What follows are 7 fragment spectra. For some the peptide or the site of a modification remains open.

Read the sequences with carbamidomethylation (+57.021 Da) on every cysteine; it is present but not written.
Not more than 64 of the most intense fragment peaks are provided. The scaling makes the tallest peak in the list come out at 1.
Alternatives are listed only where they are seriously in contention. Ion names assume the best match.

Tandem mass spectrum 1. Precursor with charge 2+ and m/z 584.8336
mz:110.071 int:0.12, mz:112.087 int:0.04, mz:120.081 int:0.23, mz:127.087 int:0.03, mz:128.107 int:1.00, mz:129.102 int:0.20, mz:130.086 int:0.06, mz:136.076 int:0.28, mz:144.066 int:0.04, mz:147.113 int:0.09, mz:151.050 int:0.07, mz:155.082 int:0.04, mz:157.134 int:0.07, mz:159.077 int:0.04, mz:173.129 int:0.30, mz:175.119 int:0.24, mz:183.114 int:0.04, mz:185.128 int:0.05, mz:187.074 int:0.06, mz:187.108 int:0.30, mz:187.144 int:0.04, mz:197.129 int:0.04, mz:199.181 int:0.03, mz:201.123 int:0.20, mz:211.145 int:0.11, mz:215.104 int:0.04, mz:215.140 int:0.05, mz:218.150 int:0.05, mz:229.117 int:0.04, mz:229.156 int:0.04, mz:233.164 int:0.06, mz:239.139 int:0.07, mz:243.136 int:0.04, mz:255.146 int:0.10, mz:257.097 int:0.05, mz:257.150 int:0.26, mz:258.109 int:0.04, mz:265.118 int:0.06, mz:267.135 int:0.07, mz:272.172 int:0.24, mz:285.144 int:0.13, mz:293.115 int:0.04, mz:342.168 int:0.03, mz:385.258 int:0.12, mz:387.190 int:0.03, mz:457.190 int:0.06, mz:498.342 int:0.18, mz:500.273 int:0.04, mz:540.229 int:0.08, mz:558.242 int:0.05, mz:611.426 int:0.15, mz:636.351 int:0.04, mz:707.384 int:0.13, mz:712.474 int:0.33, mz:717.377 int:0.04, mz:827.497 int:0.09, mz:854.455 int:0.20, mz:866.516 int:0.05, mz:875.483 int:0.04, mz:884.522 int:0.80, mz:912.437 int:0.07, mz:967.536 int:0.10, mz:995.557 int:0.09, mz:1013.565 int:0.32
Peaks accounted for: immonium R-NH3 112.087 | a1 128.107 | y1 175.119 | int. TL-CO 187.144 | int. TL-H2O 197.129 | int. IP 211.145 | int. TL 215.140 | y2-NH3 255.146 | a2 257.150 | b2-H2O 267.135 | y2 272.172 | b2 285.144 | b3 342.168 | y3 385.258 | int. GDTL 387.190 | b4 457.190 | y4 498.342 | b5-H2O 540.229 | b5 558.242 | y5 611.426 | y6 712.474 | y7 827.497 | y8-H2O 866.516 | y8 884.522 | y9-H2O 995.557 | y9 1013.565
Candidates:
1) (ac)-LEGDTLIIPR, probability 0.80

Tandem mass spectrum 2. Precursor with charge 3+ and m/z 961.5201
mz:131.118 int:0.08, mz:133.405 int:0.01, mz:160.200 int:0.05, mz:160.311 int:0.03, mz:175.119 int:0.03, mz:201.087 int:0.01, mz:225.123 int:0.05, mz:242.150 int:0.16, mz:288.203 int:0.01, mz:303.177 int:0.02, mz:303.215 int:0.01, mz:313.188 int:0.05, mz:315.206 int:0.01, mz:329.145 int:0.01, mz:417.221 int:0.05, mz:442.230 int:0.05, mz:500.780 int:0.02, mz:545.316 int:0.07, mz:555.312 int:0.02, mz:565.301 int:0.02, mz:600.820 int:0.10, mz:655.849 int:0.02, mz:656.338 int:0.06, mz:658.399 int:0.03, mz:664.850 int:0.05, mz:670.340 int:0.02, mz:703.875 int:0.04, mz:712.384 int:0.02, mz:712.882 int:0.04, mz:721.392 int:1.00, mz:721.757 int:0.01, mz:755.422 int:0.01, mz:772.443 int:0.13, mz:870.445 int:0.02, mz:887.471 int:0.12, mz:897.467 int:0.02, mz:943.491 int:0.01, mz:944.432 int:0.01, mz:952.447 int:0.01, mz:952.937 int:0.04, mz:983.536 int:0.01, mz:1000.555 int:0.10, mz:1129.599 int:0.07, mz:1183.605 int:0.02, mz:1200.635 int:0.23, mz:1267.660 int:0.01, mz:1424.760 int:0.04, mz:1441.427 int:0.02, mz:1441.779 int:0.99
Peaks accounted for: y1 175.119 | b2-H2O 225.123 | b12^2+ 656.338 | b13-H2O^2+ 703.875 | b13^2+ 712.882 | b16^2+ 870.445 | b24-NH3^2+ 1267.660 | b13 1424.760
Candidates:
1) ELALRIAQSEAELISDEAQADLALRR isolated at M+1, probability 0.60

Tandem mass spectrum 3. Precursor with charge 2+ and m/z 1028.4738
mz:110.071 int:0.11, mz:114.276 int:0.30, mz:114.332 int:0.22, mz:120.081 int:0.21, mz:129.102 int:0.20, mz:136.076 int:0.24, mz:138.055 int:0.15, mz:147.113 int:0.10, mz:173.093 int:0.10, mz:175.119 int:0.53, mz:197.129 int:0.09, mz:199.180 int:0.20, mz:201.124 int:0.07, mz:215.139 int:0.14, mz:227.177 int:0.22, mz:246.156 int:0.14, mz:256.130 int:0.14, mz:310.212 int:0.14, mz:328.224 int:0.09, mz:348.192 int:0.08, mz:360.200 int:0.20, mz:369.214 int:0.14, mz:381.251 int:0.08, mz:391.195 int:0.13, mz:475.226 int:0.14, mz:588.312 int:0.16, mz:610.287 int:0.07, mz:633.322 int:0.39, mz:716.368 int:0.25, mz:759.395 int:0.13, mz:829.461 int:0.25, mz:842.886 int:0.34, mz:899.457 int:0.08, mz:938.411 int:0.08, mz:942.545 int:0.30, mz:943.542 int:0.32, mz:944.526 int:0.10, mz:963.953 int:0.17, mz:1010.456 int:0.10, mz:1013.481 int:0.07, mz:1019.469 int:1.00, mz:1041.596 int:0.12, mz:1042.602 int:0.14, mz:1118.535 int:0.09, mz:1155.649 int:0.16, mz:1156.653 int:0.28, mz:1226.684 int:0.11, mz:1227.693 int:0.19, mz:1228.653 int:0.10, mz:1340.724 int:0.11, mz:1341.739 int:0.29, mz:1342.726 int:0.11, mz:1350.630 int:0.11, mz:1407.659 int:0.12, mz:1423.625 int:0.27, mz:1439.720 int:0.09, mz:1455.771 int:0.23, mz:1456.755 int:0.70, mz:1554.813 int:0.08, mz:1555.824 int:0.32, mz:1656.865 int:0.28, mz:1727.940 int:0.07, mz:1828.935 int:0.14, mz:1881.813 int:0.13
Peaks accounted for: no assignments
Candidates: unidentified

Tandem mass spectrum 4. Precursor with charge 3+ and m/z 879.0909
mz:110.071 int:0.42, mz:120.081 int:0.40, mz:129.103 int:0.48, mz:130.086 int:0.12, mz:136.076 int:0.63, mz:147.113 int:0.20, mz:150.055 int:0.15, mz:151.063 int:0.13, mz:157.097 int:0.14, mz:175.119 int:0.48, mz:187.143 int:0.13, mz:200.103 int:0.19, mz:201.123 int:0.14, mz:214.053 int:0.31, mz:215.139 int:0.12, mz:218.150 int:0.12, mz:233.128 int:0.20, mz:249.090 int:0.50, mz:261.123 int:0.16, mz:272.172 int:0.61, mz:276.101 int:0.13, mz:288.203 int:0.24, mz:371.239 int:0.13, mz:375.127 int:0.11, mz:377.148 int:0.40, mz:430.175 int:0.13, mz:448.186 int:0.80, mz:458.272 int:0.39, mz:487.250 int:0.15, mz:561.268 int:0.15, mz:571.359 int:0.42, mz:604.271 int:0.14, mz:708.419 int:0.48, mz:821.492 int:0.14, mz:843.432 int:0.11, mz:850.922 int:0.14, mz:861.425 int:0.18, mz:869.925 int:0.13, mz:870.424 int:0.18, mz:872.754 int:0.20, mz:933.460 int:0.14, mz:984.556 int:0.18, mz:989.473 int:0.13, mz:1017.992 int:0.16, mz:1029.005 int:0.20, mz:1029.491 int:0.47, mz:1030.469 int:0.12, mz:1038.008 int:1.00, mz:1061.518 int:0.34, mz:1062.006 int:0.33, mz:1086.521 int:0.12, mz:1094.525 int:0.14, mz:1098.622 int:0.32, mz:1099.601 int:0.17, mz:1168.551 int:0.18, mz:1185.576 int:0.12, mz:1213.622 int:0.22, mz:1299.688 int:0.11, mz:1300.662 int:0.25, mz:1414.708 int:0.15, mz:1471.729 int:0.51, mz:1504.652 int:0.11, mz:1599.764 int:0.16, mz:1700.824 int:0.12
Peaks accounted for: immonium H 110.071 | immonium Y 136.076 | y1 175.119 | int. QA 200.103 | int. LS 201.123 | int. PY-CO 233.128 | b2 249.090 | int. PY 261.123 | y2 272.172 | int. M(ox)Q 276.101 | y3 371.239 | b3 377.148 | b4-H2O 430.175 | b4 448.186 | y4 458.272 | b5 561.268 | y5 571.359 | int. PYNTQ 604.271 | y6 708.419 | y7 821.492 | y15^2+ 850.922 | y8 984.556 | y17^2+ 989.473 | y18-H2O^2+ 1029.005 | y18-NH3^2+ 1029.491 | y18^2+ 1038.008 | y19^2+ 1094.525 | y9 1099.601 | y21-NH3^2+ 1185.576 | y10 1213.622 | y11 1300.662 | y12 1414.708 | y13 1471.729 | y14 1599.764 | y15 1700.824
Candidates:
1) TM(ox)QALPYNTQGNSNN(deam)YLHLSVPR, probability 0.55
2) TM(ox)QALPYNTQGNSN(deam)NYLHLSVPR, probability 0.40

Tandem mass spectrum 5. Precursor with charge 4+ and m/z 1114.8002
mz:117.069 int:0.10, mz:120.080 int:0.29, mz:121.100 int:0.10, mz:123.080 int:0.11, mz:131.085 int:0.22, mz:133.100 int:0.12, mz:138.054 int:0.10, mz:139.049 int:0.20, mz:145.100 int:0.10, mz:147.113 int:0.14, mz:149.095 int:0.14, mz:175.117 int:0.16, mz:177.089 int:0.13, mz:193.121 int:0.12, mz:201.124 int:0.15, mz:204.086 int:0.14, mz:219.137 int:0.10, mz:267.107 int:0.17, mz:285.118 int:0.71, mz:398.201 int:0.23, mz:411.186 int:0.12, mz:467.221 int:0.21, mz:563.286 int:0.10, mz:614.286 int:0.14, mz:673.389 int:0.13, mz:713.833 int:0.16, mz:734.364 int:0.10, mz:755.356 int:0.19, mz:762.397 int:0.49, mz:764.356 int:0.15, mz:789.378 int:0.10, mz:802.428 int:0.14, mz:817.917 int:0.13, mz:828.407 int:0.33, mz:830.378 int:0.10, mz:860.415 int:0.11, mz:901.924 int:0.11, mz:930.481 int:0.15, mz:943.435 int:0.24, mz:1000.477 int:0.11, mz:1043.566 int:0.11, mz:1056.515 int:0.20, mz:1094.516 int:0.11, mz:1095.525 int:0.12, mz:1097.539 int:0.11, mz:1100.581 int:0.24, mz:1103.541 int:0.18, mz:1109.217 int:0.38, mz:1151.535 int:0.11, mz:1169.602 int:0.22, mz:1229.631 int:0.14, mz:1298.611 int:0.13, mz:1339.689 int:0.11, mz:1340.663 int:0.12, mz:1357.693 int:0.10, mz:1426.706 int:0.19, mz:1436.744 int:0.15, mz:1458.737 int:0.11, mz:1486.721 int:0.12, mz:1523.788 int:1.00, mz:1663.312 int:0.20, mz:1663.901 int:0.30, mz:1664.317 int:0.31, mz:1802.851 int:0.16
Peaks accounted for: immonium F 120.080 | b2-H2O 139.049 | y1 175.117 | int. LS 201.124 | b3-H2O 267.107 | b3 285.118 | b4 398.201 | int. PPTD 411.186 | b5-H2O 467.221 | y4 563.286 | b6-H2O 614.286 | y13^2+ 762.397 | y14-NH3^2+ 817.917 | y6 828.407 | y7 943.435 | b10-H2O 1000.477 | y8 1056.515 | y29^3+ 1109.217 | y9 1169.602 | y11 1339.689 | b14 1426.706 | y13 1523.788 | y29^2+ 1663.312
Candidates:
1) (ac)-GGQLSFTDLGLPPTDHLQASFGFQTFQPSGILLDHQTWTR, probability 0.35

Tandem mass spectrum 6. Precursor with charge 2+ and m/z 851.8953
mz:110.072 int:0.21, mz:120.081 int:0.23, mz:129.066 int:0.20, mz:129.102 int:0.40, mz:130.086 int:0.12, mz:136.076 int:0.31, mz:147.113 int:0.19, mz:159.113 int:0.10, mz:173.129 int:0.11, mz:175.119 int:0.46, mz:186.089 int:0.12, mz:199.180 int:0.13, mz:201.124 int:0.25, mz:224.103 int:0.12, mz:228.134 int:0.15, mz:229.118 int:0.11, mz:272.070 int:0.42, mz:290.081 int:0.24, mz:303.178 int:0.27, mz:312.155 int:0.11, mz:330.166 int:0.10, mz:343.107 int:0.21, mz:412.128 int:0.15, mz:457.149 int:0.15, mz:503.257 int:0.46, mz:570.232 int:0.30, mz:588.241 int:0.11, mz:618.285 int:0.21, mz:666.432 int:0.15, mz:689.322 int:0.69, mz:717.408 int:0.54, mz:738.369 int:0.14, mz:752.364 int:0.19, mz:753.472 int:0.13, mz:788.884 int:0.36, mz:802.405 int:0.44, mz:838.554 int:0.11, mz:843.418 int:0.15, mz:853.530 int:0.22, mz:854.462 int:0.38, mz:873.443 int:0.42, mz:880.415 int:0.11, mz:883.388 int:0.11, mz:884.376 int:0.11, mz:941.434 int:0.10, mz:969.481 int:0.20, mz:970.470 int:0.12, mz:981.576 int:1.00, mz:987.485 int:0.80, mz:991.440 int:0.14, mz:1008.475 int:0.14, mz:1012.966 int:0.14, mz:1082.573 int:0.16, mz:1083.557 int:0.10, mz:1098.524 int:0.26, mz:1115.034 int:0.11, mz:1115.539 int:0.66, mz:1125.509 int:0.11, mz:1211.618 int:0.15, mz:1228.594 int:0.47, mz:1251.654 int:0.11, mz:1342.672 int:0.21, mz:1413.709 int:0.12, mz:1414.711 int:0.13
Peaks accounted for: y1 175.119 | int. AN 186.089 | int. NL 228.134 | b2-H2O 272.070 | b2 290.081 | y2 303.178 | b3-H2O 343.107 | b4-H2O 457.149 | y4 503.257 | b5-H2O 570.232 | b5 588.241 | y5 618.285 | y6 689.322 | y7 802.405 | y8 873.443 | y9-H2O 969.481 | y9 987.485 | y10-NH3 1098.524 | y10 1115.539 | y12 1342.672 | y13 1413.709 | y13 isotope 1414.711
Candidates:
1) Q(deam)CANLQNAIADAEQR, probability 0.99
Bonds covered: 11 of 14

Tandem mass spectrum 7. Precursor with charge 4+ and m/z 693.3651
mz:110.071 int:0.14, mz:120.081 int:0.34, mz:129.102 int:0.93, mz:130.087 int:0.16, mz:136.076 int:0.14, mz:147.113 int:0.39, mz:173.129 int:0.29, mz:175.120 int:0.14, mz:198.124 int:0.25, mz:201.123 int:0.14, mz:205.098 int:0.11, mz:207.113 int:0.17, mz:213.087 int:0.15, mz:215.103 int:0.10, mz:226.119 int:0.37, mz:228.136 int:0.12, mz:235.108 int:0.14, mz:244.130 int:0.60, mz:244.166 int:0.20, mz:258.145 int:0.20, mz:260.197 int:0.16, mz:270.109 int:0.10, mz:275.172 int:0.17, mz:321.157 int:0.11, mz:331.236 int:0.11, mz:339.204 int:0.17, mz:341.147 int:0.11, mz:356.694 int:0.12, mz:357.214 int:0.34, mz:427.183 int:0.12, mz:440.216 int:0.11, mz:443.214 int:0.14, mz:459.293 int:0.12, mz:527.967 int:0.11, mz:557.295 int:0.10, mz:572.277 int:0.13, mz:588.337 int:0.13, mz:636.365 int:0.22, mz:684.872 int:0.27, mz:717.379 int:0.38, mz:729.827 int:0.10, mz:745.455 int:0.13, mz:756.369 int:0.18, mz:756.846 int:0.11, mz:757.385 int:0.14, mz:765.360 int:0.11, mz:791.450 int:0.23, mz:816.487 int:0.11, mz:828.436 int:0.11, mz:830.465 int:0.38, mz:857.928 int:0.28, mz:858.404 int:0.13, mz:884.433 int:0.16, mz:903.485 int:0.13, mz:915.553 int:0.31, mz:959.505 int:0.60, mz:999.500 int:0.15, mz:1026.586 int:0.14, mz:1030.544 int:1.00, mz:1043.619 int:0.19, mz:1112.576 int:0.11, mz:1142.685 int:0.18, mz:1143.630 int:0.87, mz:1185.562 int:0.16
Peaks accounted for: immonium H 110.071 | y1-H2O 129.102 | y1-NH3 130.087 | y1 147.113 | int. VGS-H2O 226.119 | int. GAV 228.136 | int. VGS 244.130 | y2-H2O 258.145 | int. PDG 270.109 | b6-NH3^2+ 321.157 | int. VEK-H2O 339.204 | int. PDGA 341.147 | int. VEK 357.214 | int. PDGAV 440.216 | y15^3+ 527.967 | b16^2+ 729.827 | y6 745.455 | b17-NH3^2+ 756.846 | b7 757.385 | b17^2+ 765.360 | y15^2+ 791.450 | b9-NH3 884.433 | y8 915.553 | y9-NH3 1026.586 | y9 1043.619 | y10 1142.685
Candidates:
1) KALHEGVGSGSGSPDGAVVQGLVEKLEK with a sodium ion in place of a proton (+21.982 Da) (unlocalised), probability 0.40

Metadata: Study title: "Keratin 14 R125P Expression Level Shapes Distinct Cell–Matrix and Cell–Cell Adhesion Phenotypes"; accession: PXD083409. Source species: Homo sapiens. The digesting enzyme was trypsin. Run on Q Exactive HF.